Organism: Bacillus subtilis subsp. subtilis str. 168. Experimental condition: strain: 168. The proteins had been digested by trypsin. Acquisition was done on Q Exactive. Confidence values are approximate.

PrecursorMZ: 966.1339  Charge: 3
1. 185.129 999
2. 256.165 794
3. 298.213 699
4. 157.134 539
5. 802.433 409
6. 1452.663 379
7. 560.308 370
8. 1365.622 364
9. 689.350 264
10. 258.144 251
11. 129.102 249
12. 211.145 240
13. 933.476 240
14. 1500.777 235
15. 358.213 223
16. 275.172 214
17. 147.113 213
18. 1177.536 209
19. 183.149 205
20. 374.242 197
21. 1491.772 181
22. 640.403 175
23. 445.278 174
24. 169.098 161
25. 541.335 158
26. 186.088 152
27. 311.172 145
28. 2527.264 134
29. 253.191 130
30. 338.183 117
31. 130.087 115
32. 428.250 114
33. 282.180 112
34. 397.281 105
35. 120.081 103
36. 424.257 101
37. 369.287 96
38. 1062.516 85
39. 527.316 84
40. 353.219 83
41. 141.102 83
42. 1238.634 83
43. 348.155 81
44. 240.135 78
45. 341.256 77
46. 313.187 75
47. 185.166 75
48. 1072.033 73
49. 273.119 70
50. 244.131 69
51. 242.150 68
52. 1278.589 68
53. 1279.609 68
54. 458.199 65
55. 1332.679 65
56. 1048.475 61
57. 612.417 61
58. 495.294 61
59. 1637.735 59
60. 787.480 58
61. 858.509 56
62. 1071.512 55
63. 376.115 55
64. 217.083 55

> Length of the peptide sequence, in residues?
Residue count: 28.

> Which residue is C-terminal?
That is lysine (K).

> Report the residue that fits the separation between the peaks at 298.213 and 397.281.
For a gap of 99.068, the match is valine (V), with residue mass 99.068.

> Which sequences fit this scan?
1. LALVSGVFAESGQNASSTDEMLEDAVQK, 99%

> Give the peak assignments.
185.13 [b_2] | 298.21 [b_3] | 157.13 [a_2] | 802.43 [y_7] | 1452.66 [y_13] | 560.31 [y_5] | 1365.62 [y_12] | 689.35 [y_6] | 258.14 [y_2-NH3] | 129.10 [y_1-H2O] | 933.48 [y_8] | 275.17 [y_2] | 147.11 [y_1] | 1177.54 [y_10] | 374.24 [y_3] | 640.40 [b_7] | 445.28 [y_4] | 541.34 [b_6] | 186.09 [internal-GQ] | 130.09 [y_1-NH3] | 428.25 [y_4-NH3] | 397.28 [b_4] | 120.08 [Imm-F] | 369.29 [a_4] | 1062.52 [y_9] | 348.16 [internal-FAE] | 273.12 [internal-SGQ] | 244.13 [internal-VSG] | 1278.59 [y_11] | 1637.74 [y_15] | 787.48 [b_8] | 858.51 [b_9] | 376.12 [internal-DEM] | 217.08 [internal-ES]

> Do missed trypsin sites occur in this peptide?
No.

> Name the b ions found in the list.
b2, b3, b4, b6, b7, b8 and b9.